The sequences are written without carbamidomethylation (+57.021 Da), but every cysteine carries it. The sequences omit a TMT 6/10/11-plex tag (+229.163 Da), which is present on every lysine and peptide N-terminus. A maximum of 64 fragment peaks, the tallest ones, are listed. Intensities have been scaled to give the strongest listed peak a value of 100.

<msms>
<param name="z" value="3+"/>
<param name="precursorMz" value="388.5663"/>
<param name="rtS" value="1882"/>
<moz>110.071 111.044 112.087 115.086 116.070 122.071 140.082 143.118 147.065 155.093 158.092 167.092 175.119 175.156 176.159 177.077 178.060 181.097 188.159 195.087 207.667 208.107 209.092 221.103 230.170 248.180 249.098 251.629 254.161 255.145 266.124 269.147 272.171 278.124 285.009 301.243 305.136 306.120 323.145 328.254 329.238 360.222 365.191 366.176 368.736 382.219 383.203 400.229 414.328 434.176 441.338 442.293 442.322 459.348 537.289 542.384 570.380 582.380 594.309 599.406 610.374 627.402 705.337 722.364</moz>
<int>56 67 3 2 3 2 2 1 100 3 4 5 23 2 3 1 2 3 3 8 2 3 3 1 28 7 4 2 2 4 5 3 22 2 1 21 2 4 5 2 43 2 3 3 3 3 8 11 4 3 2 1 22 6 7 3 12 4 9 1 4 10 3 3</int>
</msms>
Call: VIQGHQPR - 0.99
Mods: only the fixed ones | Formula: C48[13C]4H87N16[15N]O13 | Monoisotopic mass: 1162.6774 Da | Mass error: -0.3 ppm | Backbone bonds with an ion: 7 of 7 | Source protein: Ubiquitin-conjugating enzyme E2 J1 (UBE2J1, Q9Y385) | Position in protein: 271-278 | Protein's organism: Homo sapiens | Measured neutral mass: 1162.677 Da | Specificity: one end was not made by the enzyme
Labelled peaks: imm H (110.071), imm R-NH3 (112.087), y1-NH3+ (158.092), int. GH-CO (167.092), y1+ (175.119), int. GH (195.087), cleaved tag (230.170), y2-H2O+ (254.161), y2-NH3+ (255.145), int. HQ (266.124), y4++ (269.147), y2+ (272.171), a1+ (301.243), int. QGH (323.145), b1+ (329.238), y3-H2O+ (382.219), y3-NH3+ (383.203), y3+ (400.229), a2+ (414.328), b2+ (442.322), y4+ (537.289), a3+ (542.384), b3+ (570.380), y5+ (594.309), a4+ (599.406), b4-NH3+ (610.374), b4+ (627.402), y6-NH3+ (705.337), y6+ (722.364)

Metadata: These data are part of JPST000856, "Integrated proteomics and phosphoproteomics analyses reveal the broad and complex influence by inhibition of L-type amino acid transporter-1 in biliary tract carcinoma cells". The sample was sourced from Homo sapiens. Sample details: strain: KKU-213; material: biliary tract cancer cells; extract: IMAC phosphopeptide enrichment. Proteins were cut into peptides with trypsin. Instrument used: Q Exactive.